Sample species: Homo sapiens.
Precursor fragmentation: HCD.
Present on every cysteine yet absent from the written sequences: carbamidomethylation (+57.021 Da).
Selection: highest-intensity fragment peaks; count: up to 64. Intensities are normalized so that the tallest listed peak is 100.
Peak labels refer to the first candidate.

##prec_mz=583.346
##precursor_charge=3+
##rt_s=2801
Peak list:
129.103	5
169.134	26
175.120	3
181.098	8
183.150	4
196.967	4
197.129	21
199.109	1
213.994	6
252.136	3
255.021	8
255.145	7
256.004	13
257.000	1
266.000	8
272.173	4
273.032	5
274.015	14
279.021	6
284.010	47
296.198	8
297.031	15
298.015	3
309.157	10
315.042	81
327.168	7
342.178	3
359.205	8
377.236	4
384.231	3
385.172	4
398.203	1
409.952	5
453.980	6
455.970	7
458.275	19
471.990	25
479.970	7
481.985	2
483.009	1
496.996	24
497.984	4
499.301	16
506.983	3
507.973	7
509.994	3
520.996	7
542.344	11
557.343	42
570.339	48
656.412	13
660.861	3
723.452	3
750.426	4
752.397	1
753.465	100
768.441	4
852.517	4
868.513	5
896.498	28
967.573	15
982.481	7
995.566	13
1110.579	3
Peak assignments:
175.120: y1 +R
272.173: y2 +P
359.205: y3 +S
458.275: y4 +V
557.343: y5 +V
656.412: y6 +V
753.465: y7 +P
377.236: y7 2+
499.301: b4
570.339: b5 +A
768.441: b7 +PT
896.498: b8 +Q
995.566: b9 +V
255.145: y2-NH3
342.178: y3-NH3
750.426: b7-H2O
542.344: a5
967.573: a9
169.134: internal VP-CO
181.098: internal PT-H2O
197.129: internal VP
199.109: internal PT
296.198: internal VPV
309.157: internal PTQ-H2O
327.168: internal PTQ
398.203: internal QAPT
ID: RTIQAPTQVPVVVSPR (confident)
PTMs: none
Chemical formula: C77H134N24O22
Monoisotopic mass: 1747.0105 Da
Bonds covered: 11 of 15
Protein match: ETS-related transcription factor Elf-1 (ELF1, P32519)
Position in protein: 419-434
Protein's organism: Homo sapiens
Residues the ladder does not order: R1-Q4, P6-T7